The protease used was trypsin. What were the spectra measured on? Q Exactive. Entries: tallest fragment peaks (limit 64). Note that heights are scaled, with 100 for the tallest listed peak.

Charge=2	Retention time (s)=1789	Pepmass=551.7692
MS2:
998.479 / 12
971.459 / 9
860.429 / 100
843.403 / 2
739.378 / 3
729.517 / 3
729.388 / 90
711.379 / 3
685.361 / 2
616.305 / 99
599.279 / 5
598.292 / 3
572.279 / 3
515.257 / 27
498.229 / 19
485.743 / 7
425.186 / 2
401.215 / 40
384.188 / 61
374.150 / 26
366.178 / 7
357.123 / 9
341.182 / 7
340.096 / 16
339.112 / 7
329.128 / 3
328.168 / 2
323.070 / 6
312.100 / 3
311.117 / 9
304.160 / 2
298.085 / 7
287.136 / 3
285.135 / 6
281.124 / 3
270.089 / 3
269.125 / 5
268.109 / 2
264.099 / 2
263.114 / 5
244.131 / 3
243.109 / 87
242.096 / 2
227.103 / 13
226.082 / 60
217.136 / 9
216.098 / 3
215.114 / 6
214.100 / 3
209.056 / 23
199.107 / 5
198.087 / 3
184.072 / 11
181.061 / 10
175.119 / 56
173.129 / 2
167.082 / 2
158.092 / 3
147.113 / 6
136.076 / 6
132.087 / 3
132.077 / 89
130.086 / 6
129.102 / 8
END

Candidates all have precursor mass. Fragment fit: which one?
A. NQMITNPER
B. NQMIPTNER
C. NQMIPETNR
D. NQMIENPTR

Result: A, NQMITNPER.

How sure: 99%
Peak identities: 175.119 (y1); 304.160 (y2); 401.215 (y3); 515.257 (y4); 616.305 (y5); 729.388 (y6); 860.429 (y7); 243.109 (b2); 374.150 (b3); 158.092 (y1-NH3); 287.136 (y2-NH3); 384.188 (y3-NH3); 498.229 (y4-NH3); 598.292 (y5-H2O); 599.279 (y5-NH3); 711.379 (y6-H2O); 843.403 (y7-NH3); 971.459 (y8-NH3); 485.743 (y8-H2O 2+); 226.082 (b2-NH3); 357.123 (b3-NH3); 215.114 (a2); 198.087 (TN-H2O internal); 199.107 (PE-CO internal); 216.098 (TN internal); 227.103 (PE internal)